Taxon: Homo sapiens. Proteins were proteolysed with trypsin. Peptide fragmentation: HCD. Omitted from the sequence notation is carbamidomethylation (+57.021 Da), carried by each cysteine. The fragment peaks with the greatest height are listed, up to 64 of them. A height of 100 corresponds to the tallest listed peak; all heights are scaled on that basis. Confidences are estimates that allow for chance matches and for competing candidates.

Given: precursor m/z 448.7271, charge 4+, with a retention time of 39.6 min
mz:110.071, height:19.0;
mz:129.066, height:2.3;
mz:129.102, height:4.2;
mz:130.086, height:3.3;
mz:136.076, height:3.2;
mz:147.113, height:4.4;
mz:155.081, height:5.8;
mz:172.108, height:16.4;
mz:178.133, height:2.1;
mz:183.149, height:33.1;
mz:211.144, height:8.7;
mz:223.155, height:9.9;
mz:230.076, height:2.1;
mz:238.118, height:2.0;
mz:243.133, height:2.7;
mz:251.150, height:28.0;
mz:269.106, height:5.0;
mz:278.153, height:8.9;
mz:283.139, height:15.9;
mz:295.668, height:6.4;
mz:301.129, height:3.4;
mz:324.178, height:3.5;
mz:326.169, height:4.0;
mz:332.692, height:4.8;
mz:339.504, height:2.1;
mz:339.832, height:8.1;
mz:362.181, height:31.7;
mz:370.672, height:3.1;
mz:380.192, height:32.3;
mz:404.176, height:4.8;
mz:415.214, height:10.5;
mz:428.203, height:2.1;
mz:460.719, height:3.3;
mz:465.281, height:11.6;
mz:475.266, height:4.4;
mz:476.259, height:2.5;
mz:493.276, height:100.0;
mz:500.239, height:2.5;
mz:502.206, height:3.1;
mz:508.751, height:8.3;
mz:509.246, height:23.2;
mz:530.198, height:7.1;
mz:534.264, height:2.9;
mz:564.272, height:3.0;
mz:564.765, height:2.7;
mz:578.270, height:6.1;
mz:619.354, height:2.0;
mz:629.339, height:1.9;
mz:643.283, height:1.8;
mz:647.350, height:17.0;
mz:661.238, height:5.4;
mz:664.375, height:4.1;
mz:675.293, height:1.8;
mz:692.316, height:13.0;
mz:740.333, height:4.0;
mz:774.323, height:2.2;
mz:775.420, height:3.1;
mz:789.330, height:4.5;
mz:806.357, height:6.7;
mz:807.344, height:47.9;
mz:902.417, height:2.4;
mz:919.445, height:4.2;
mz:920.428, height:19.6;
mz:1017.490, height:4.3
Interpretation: HLELPGQPLN[+0.9840]NYHMK - confident, 98%
Modifications: deamidation on N10
Elemental formula: C80H122N22O23S
Error: +1.1 ppm
Intensity explained: 85%
Bond coverage: 13 of 14
Order not fixed by the main ion series: H1-L2
Assignments: 110.071 -> Imm-H, 129.102 -> y1-H2O, 130.086 -> y1-NH3, 136.076 -> Imm-Y, 147.113 -> y1, 155.081 -> internal PG, 183.149 -> internal LP-CO, 211.144 -> internal LP, 223.155 -> a2, 230.076 -> internal N[+0.9840]N, 243.133 -> internal LE, 251.150 -> b2, 269.106 -> internal HM, 278.153 -> y2, 283.139 -> internal PGQ, 295.668 -> b5²⁺, 301.129 -> internal YH, 324.178 -> b6²⁺, 326.169 -> internal PLN[+0.9840], 339.832 -> y8³⁺, 362.181 -> b3-H2O, 380.192 -> b3, 404.176 -> y6²⁺, 415.214 -> y3, 460.719 -> y7²⁺, 465.281 -> a4, 475.266 -> b4-H2O, 493.276 -> b4, 509.246 -> y8²⁺, 530.198 -> internal N[+0.9840]NYH, 564.765 -> y9-NH3²⁺, 578.270 -> y4, 619.354 -> a6, 629.339 -> b6-H2O, 647.350 -> b6, 675.293 -> y5-NH3, 692.316 -> y5, 740.333 -> internal PLN[+0.9840]NYH, 807.344 -> y6, 920.428 -> y7, 1017.490 -> y8